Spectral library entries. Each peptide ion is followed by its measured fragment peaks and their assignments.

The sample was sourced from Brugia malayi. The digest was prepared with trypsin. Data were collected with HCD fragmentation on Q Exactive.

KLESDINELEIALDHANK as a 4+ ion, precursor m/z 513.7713
102.055 47 E immonium
110.071 56 H immonium
120.081 12
129.066 17
129.102 72 y1-H2O+
130.086 15 y1-NH3+
136.087 7
147.113 15 y1+
157.133 24 internal IA-CO
170.117 10
181.061 7
181.108 9 internal HA-CO
185.128 14 internal IA
197.128 44
197.165 15
199.071 10
201.123 9
209.103 22 internal HA
215.139 100 internal LE-CO
216.098 11 internal NE-CO
224.175 9 b2-H2O+
225.098 14 internal DH-CO
225.123 16 internal LE-H2O
226.082 16 internal NE-H2O
226.118 10
242.186 9 b2+
243.133 42 internal LE
244.092 19 internal NE
253.093 31 internal DH
261.155 18 y2+
312.155 8
324.130 20 internal DHA
332.192 16 y3+
340.150 8
349.185 7 y6++
353.218 11 b3-H2O+
357.176 9 internal INE
366.176 14 internal LDH
371.228 14 b3+
384.703 20 y7++
409.219 12
437.213 20 internal ALDH
441.245 19 y8++
445.192 9 internal LESD
469.251 31 y4+
480.256 9
496.761 34 y9-H2O++
505.766 17 y9++
508.251 15
555.276 14 b5-H2O+
562.307 19 y10++
573.287 92 b5+
584.278 32 y5+
626.828 8 y11++
658.377 8 a6+
683.849 7 y12++
686.370 30 b6+
697.361 28 y6+
750.385 7 y7-H2O+
768.398 57 y7+
800.414 17 b7+
881.481 18 y8+
912.430 12 b8-NH3+
929.456 19 b8+
Conf.: 99%

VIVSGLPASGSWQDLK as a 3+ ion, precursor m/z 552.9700
119.049 7
120.081 25
129.102 24 y1-H2O+
130.065 7
130.086 28 y1-NH3+
130.245 6
136.075 79
141.102 26 internal PA-CO
143.118 9
145.060 7 internal SG
147.112 32 y1+
154.266 6
159.091 51 W immonium
169.097 23 internal PA
170.059 6
182.081 10
185.164 100 a2+
201.123 13 internal DL-CO
202.082 6
213.159 73 b2+
216.097 10 internal ASG
217.137 7
226.118 50 internal VSG-H2O
229.118 7 internal DL
229.155 6
241.154 10
242.463 6
244.128 28 internal VSG
258.144 9 internal SGL
260.196 48 y2+
262.850 7
278.113 9
289.802 6
296.123 8
298.175 23
329.217 31
333.713 8
339.202 13 internal GLPA
355.195 7 internal SGLP
357.212 32 y3-H2O+
430.169 7 internal WQD
438.268 7 b5-H2O+
456.279 8 b5+
467.263 6
470.295 20
495.161 7
503.280 20 y4+
535.765 25 y10-H2O++
544.770 42 y10++
569.364 36 b6+
689.358 24 y5+
734.434 6
736.846 6
829.360 9
833.408 26 y7+
920.442 34 y8+
928.685 7
962.508 8
991.479 10 y9+
1039.880 8
1070.517 8 y10-H2O+
1088.532 30 y10+
1425.652 8
1443.378 7
Conf.: 99%

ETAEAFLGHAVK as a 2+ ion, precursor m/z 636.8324
101.071 9
102.055 56 a1+
110.071 100 H immonium
112.075 12
120.081 47 F immonium
129.102 27 y1-H2O+
130.086 32 y1-NH3+
132.080 10
136.075 20
136.086 14
140.070 74
145.097 23 internal TA-CO
147.112 40 y1+
155.081 17 internal TA-H2O
158.081 29
167.081 22
167.092 29 internal GH-CO
173.091 46 internal TA
181.108 12 internal HA-CO
183.076 10 internal AE-H2O
185.091 40
191.117 12
195.076 52
195.087 45 internal GH
201.086 93 internal AE
203.102 27 a2+
209.102 36 internal HA
213.086 64 b2-H2O+
231.097 21 b2+
238.118 37
246.180 14 y2+
248.113 10
266.112 18
266.124 57 internal GHA
272.123 27 internal AEA
284.123 40 b3-H2O+
290.160 22
302.134 16 b3+
308.170 36 internal LGH
317.217 28 y3+
365.192 22 internal GHAV
379.207 25 internal LGHA
413.165 29 b4-H2O+
427.243 10
454.275 21 y4+
476.259 11
478.275 13
484.202 21 b5-H2O+
498.280 18
511.297 60 y5+
521.786 14 y10++
526.275 29
569.318 9
597.311 16
624.380 43 y6+
625.341 11
627.825 62 p-H2O++
631.270 10 b6-H2O+
726.353 11
771.448 57 y7+
842.484 64 y8+
894.358 9
971.528 26 y9+
1042.565 29 y10+
Conf.: 99%

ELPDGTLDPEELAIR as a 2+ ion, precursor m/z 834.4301
101.071 3
102.055 7 a1+
110.071 6
115.086 4
120.080 13
129.065 5
129.102 5
136.061 7
136.075 12
157.133 4
158.092 6 y1-NH3+
159.076 5 internal GT
167.081 4
170.117 4
171.075 4
175.118 20 y1+
185.091 17 internal PD-CO
197.128 10
199.107 9 internal PE-CO
199.179 4
201.123 4
213.086 32 internal PD
215.138 29 a2+
225.122 5 b2-H2O+
227.102 14 internal PE
228.097 5
243.133 8 b2+
254.149 4
256.091 5 internal DGT-H2O
259.091 3 internal EE
270.107 20 internal PDG
274.102 4 internal DGT
279.133 4
288.202 4 y2+
325.150 6
335.133 7
343.160 4
353.144 16
356.144 16 internal PEE
359.239 8 y3+
371.155 12 internal PDGT
438.232 5
456.242 4
466.227 5
469.227 6 internal PEEL
472.322 13 y4+
484.237 5 internal PDGTL
540.264 6 internal PEELA
581.252 4
595.268 4 b6-H2O+
599.264 20 internal PDGTLD
601.363 8 y5+
695.348 4
704.356 10 y13-H2O++
713.361 88 y13++
713.925 3
730.400 3 y6+
827.458 100 y7+
942.486 24 y8+
1055.571 15 y9+
1156.611 5 y10+
1213.642 7 y11+
1328.651 4 y12+
1425.703 5 y13+
Conf.: 99%

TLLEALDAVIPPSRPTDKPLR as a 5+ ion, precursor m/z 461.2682
101.071 7
102.055 7 E immonium
110.071 18
112.087 7 R-NH3 immonium
113.071 6
120.081 8
124.496 6
129.102 16
143.118 16
157.133 8 internal AL-CO
159.076 15 internal DA-CO
175.119 37 y1+
183.149 12 internal IP-CO
185.128 6 internal AL
185.164 9
187.071 23 internal DA
187.144 56 a2+
199.181 6
211.144 7 internal IP
215.138 41 b2+
221.971 6
227.113 6
229.118 9 internal LD
241.155 6
243.133 21 internal LE
262.440 6
281.705 6
284.124 10
286.139 15 internal DAV
300.156 8 internal ALD
314.169 18 internal LEA
324.165 9
341.192 6 internal PSR
355.419 6
359.027 6
368.229 8 y3-NH3+
369.212 8
385.255 12 y3+
386.445 6
392.548 6
397.208 6
399.221 8 internal LDAV
421.909 83 y11+++
454.395 6
457.265 10 b4+
486.035 6
510.291 13 b5-H2O+
513.351 62 y4+
528.301 17 b5+
535.191 6
583.835 100 y10++
632.361 69 y11++
654.318 13 internal PSRPTD
688.909 7 y12++
689.405 9 y12++ M+1
736.211 7
751.371 12
759.098 6
809.444 9 b8-H2O+
822.642 7
826.477 16 y7+
1068.954 7
1661.117 7
2101.912 8
Conf.: 99%